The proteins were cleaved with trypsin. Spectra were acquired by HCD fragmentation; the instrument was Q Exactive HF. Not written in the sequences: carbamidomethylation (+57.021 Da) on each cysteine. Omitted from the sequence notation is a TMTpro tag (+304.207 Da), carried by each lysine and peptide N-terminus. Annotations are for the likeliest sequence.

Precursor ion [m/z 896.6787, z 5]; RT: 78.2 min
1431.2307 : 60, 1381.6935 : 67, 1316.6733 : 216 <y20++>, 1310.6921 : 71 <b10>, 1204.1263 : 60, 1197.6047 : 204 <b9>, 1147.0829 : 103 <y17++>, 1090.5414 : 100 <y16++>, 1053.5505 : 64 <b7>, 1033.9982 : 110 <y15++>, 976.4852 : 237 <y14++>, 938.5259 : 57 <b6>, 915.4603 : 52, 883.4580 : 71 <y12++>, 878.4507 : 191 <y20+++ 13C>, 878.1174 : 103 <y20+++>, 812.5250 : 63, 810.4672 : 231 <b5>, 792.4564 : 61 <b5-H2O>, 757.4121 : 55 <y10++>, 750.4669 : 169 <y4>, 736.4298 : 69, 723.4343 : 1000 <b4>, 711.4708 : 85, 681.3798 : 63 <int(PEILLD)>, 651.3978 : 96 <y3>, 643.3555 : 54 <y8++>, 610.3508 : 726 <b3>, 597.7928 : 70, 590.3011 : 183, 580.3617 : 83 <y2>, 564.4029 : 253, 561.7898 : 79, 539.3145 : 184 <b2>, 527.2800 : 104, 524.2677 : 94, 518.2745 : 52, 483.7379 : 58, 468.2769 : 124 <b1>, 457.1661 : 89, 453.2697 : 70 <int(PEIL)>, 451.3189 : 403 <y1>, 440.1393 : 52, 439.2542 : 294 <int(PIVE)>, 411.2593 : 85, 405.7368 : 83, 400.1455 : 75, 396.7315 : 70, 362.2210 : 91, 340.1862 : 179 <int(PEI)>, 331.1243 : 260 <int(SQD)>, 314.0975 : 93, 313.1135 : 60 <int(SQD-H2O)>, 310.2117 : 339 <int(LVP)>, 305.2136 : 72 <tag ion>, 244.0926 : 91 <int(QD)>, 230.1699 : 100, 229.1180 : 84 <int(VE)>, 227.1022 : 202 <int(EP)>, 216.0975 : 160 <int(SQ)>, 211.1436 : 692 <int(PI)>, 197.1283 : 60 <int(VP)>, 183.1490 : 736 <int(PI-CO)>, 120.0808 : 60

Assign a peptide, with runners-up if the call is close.
YAAISQDSGLVPIVEPEILLDGEHDIDRTYDVAEK
P(correct): 99%